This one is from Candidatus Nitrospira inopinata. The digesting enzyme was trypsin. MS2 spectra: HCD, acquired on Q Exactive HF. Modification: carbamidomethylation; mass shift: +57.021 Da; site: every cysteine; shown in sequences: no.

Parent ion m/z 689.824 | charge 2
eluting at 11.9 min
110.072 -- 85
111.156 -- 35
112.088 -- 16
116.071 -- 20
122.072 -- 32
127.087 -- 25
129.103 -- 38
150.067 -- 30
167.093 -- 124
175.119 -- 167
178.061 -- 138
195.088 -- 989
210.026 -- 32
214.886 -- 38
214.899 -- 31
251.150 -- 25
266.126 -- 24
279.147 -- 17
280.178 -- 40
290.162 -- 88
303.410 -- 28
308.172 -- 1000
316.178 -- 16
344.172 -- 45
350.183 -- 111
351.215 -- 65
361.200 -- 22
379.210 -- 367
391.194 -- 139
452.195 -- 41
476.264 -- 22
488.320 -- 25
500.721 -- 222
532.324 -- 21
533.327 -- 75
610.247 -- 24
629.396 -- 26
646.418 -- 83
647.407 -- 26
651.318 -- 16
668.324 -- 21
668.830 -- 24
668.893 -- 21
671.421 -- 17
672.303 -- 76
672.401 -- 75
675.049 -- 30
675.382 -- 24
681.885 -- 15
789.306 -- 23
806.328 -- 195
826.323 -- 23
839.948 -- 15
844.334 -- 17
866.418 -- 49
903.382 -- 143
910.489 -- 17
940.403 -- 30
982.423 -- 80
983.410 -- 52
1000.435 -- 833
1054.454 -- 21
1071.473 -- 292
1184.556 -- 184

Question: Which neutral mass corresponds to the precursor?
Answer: Mass (neutral) 1377.633 Da, computed as (m/z − 1.00728) × 2.

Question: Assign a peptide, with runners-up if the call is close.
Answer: {"GHLAPPDGQDSER": 0.99}

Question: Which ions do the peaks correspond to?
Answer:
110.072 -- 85 imm(H)
111.156 -- 35 none
112.088 -- 16 imm(R-NH3)
116.071 -- 20 none
122.072 -- 32 none
127.087 -- 25 none
129.103 -- 38 none
150.067 -- 30 none
167.093 -- 124 a2
175.119 -- 167 y1
178.061 -- 138 none
195.088 -- 989 b2
210.026 -- 32 none
214.886 -- 38 none
214.899 -- 31 none
251.150 -- 25 int HL
266.126 -- 24 none
279.147 -- 17 none
280.178 -- 40 a3
290.162 -- 88 b3-H2O
303.410 -- 28 none
308.172 -- 1000 b3
316.178 -- 16 none
344.172 -- 45 none
350.183 -- 111 none
351.215 -- 65 a4
361.200 -- 22 b4-H2O
379.210 -- 367 b4
391.194 -- 139 y3
452.195 -- 41 y8++
476.264 -- 22 b5
488.320 -- 25 none
500.721 -- 222 y9++
532.324 -- 21 none
533.327 -- 75 none
610.247 -- 24 int PPDGQD
629.396 -- 26 none
646.418 -- 83 none
647.407 -- 26 none
651.318 -- 16 none
668.324 -- 21 none
668.830 -- 24 none
668.893 -- 21 none
671.421 -- 17 none
672.303 -- 76 none
672.401 -- 75 none
675.049 -- 30 none
675.382 -- 24 none
681.885 -- 15 none
789.306 -- 23 y7-NH3
806.328 -- 195 y7
826.323 -- 23 none
839.948 -- 15 none
844.334 -- 17 none
866.418 -- 49 none
903.382 -- 143 y8
910.489 -- 17 none
940.403 -- 30 none
982.423 -- 80 y9-H2O
983.410 -- 52 y9-NH3
1000.435 -- 833 y9
1054.454 -- 21 y10-NH3
1071.473 -- 292 y10
1184.556 -- 184 y11

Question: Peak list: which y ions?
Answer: y1, y3, y7, y8, y9, y10 and y11.

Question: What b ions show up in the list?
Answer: b2, b3, b4 and b5.